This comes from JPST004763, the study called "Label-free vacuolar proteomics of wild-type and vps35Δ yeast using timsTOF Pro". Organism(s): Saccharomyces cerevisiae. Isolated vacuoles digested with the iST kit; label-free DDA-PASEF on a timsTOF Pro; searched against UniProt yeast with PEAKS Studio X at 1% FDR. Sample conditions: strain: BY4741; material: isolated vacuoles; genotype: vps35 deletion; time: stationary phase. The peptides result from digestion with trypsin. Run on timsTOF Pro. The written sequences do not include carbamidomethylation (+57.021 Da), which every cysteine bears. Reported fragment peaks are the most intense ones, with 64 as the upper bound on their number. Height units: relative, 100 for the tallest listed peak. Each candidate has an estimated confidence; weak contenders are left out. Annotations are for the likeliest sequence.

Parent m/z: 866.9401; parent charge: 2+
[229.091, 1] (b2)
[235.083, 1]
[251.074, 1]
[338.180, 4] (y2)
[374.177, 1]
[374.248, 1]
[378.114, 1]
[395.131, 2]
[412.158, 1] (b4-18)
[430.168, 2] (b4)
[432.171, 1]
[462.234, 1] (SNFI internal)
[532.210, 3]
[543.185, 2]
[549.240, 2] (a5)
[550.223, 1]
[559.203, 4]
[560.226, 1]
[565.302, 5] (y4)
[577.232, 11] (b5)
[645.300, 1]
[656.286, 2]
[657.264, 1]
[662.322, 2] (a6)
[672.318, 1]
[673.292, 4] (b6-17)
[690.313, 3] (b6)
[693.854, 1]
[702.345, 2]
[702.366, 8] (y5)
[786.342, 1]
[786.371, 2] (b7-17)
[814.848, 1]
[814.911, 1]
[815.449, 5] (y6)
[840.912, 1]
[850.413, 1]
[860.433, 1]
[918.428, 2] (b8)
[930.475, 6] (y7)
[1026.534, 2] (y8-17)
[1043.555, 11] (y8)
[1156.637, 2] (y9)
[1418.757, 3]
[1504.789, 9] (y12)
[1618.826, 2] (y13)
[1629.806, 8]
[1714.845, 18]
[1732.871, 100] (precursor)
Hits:
1) NNSNFILDLHNIYR | firm
Mods: none
Chemical formula: C77H117N23O23
Matched intensity: 74%
Bond coverage: 10 of 13
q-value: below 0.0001
Protein: 3-hydroxy-3-methylglutaryl-coenzyme A reductase 2 (HMG2, P12684)
Species: Saccharomyces cerevisiae
Precursor neutral mass: 1731.866 Da
Residues whose order the peaks leave open: S3-N4, N11-I12, Y13-R14